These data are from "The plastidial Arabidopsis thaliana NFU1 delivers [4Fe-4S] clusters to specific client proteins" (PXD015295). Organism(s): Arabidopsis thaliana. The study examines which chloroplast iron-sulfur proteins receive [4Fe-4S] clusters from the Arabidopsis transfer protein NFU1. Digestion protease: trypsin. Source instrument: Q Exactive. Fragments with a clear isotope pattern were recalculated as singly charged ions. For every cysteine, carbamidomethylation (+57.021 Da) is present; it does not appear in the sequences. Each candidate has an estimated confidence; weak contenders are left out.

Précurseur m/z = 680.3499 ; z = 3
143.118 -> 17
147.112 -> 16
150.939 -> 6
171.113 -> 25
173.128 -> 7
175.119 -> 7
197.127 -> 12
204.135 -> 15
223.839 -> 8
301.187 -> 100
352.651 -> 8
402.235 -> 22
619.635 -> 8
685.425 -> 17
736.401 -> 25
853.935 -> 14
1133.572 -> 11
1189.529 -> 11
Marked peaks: 147.112 y1 +K, 204.135 y2 +G, 301.187 y3 +P, 402.235 y4 +T, 685.425 y7 +GLI, 736.401 y14++, 171.113 b2 +IG, 143.118 a2
Ranking:
#1 IGYSM[+15.9949]ITDAEEKGLITPGK (fairly high)
Modifications: oxidation on M5 | Formula: C89H147N21O31S | Theoretical neutral mass: 2038.0293 Da | Precursor mass error: -0.7 ppm | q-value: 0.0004 | Species: Arabidopsis thaliana | Measured neutral mass: 2038.028 Da